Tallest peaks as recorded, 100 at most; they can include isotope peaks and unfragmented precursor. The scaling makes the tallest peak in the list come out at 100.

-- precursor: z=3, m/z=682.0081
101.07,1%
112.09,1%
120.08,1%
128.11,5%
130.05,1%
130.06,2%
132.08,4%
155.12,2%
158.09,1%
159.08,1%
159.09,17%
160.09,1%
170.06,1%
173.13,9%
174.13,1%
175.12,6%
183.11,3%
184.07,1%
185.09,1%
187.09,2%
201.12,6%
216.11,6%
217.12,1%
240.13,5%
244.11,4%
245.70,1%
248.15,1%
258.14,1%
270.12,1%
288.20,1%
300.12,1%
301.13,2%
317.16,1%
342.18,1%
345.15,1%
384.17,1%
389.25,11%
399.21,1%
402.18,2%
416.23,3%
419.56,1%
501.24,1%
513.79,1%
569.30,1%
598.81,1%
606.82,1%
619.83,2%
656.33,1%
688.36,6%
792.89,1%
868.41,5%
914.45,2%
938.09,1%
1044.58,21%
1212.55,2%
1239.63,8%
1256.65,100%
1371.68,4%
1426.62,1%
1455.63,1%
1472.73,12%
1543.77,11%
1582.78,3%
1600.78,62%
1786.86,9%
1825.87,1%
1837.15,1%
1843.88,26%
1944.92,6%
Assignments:
- 175.12: y1
- 288.20: y2
- 389.25: y3
- 688.36: y6
- 1044.58: y9
- 1256.65: y11
- 1371.68: y12
- 1472.73: y13
- 1543.77: y14
- 1600.78: y15
- 1786.86: y16
- 1843.88: y17
- 1944.92: y18
- 201.12: b2
- 258.14: b3
- 501.24: b5
- 158.09: y1-17
- 513.79: y9-18(2+)
- 1239.63: y11-17
- 619.83: y11-18(2+)
- 1582.78: y15-18
- 1825.87: y17-18
- 183.11: b2-18
- 240.13: b3-18
- 173.13: a2
- 159.08: internal TG
- 185.09: internal PS
- 216.11: internal GW-28
- 244.11: internal GW
- 300.12: internal PDS
- 301.13: internal GWG
- 345.15: internal TGW
- 402.18: internal TGWG
- 569.30: internal PDSLR
- 112.09: imm. R-17
- 159.09: imm. W
- 160.09: imm. W iso1
- 174.13: a2 iso1
- 217.12: internal GW-28 iso1
Peptide candidates:
#1 VTGWGATDPDSLRPSDTLR	0.99
Modified residues: none
Molecular formula: C87H138N26O31
Calculated monoisotopic mass: 2043.0021 Da
Error: +0.2 ppm
Share of listed intensity explained: 90%
Bonds covered: 13 of 18
From protein: Granzyme K (GZMK, P49863)
Position in protein: 151-169
Species: Homo sapiens
Order not fixed by the main ion series: P9-D10, S11-R13, P14-D16

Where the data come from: The analysed material came from Homo sapiens. Sample details: strain: peripheral blood mononuclear cells; material: whole cell lysate; extract: affinity pull-down on immobilised UNC0965 (biotinylated UNC0638). The sample was digested using trypsin. Recorded on Q Exactive. Multiply charged fragments may be listed at their singly charged m/z, since the data were charge-deconvoluted.